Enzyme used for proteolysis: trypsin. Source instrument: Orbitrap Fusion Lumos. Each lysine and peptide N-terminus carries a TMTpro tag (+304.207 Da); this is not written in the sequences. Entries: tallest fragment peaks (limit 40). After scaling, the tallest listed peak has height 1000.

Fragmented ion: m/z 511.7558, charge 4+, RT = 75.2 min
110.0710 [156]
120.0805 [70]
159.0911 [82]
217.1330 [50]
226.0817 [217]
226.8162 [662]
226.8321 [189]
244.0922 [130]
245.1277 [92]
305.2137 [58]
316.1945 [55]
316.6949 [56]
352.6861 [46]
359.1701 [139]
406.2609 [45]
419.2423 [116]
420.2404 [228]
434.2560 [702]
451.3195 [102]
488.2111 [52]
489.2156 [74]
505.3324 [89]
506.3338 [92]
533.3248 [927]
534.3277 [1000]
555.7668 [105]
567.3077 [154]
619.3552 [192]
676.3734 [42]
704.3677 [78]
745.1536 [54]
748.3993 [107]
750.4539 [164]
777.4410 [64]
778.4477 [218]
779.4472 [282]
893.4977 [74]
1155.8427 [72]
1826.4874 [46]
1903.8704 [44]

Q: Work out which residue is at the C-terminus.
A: Arginine [R].

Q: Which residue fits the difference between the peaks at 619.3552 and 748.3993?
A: The gap equals 129.0441 and corresponds to glutamate (E), which has a residue mass of 129.0426.

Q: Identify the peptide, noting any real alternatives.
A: DFHPDHGWESLLMR - 0.99

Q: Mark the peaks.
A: 110.0710 immonium H, 120.0805 immonium F, 159.0911 immonium W, 305.2137 intact tag, 352.6861 b3++, 419.2423 y3, 420.2404 b1, 555.7668 b7++, 567.3077 b2, 619.3552 y5, 676.3734 a3, 704.3677 b3, 748.3993 y6

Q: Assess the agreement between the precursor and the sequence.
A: Using the theoretical m/z of 511.7562, one obtains an error of -0.8 ppm.

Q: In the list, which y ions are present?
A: y3, y5 and y6.